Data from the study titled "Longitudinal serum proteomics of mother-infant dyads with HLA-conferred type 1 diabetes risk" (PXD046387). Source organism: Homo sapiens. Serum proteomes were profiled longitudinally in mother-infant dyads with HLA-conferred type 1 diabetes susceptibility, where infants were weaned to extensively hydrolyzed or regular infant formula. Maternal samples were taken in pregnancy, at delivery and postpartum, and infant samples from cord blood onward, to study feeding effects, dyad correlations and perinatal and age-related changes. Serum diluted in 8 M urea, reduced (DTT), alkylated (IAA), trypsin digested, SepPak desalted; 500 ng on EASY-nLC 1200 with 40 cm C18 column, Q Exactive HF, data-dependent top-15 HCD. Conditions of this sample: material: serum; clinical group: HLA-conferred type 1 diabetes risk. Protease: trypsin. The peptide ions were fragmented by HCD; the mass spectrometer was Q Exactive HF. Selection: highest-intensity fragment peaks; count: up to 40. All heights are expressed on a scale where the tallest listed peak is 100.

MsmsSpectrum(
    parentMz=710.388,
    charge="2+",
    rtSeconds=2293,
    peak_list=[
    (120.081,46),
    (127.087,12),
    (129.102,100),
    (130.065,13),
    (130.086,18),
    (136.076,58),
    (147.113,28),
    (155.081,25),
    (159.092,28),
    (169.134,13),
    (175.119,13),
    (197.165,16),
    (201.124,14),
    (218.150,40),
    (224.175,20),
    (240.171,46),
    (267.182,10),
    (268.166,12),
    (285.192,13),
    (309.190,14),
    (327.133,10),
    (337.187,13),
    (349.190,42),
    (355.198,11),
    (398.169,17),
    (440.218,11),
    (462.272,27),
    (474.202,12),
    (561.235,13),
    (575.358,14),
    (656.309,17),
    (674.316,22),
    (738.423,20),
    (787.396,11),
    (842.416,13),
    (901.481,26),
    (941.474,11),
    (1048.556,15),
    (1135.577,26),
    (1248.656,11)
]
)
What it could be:
* [Carbamyl]-KLSFYYLIMAK (prob. 90%)
PTMs: carbamylation on the N-terminus
Explained intensity: 69%
Source protein: Alpha-2-macroglobulin (A2M, P01023)
Protein's organism: Homo sapiens
Residues whose order the peaks leave open: none
Peak assignments: 120.081 -> Imm-F; 129.102 -> y1-H2O+; 130.086 -> y1-NH3+; 136.076 -> Imm-Y; 147.113 -> y1+; 201.124 -> y2-NH3+; 218.150 -> y2+; 267.182 -> b2-H2O+; 268.166 -> b2-NH3+; 285.192 -> b2+; 327.133 -> int YY; 349.190 -> y3+; 355.198 -> b3-NH3+; 398.169 -> int SFY; 440.218 -> int YYL; 462.272 -> y4+; 474.202 -> int FYY; 561.235 -> int SFYY; 575.358 -> y5+; 738.423 -> y6+; 901.481 -> y7+; 941.474 -> b7-NH3+; 1048.556 -> y8+; 1135.577 -> y9+; 1248.656 -> y10+